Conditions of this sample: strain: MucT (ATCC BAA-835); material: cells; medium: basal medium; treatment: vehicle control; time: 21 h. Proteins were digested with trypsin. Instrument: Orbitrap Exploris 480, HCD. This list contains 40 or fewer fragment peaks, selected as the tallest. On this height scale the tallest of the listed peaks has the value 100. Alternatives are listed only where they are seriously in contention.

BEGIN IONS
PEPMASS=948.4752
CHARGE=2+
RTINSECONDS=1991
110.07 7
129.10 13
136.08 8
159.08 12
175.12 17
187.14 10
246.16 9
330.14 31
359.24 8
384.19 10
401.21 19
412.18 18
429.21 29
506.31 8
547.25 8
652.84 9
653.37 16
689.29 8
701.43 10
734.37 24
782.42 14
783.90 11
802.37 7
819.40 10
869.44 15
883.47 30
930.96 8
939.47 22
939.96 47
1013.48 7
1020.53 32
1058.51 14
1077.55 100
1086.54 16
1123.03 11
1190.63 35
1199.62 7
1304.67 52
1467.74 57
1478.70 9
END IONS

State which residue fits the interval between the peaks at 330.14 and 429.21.
Measured gap 99.07 versus residue mass 99.07: a match to valine (V).

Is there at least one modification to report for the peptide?
No.

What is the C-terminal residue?
Arginine (R).

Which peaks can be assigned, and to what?
- y1, 175.12
- y2, 246.16
- y3, 359.24
- y4, 506.31
- y5, 653.37
- y6, 782.42
- y7, 883.47
- y8, 1020.53
- y9, 1077.55
- y10, 1190.63
- y11, 1304.67
- y11 2+, 652.84
- y12, 1467.74
- y12 2+, 734.37
- y13 2+, 783.90
- y15 2+, 869.44
- b2, 159.08
- b4, 330.14
- b5, 429.21
- b8, 819.40
- b10, 1013.48
- b5-NH3, 412.18
- b7-NH3, 689.29
- b8-NH3, 802.37
- a5, 401.21
- p-H2O 2+, 939.47
- p-NH3 2+, 939.96
- Imm-H, 110.07
- Imm-Y, 136.08

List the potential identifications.
SAGNVYNLGHTEFFLAR (prob. 99%)

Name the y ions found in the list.
y1, y2, y3, y4, y5, y6, y7, y8, y9, y10, y11, y12, y13 and y15.

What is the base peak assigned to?
m/z 1077.55, ion y9, the last 9 residues (GHTEFFLAR), charge 1+.

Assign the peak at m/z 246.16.
The peak at m/z 246.16 is assigned to y2, which represents the last 2 residues (AR), charge 1+.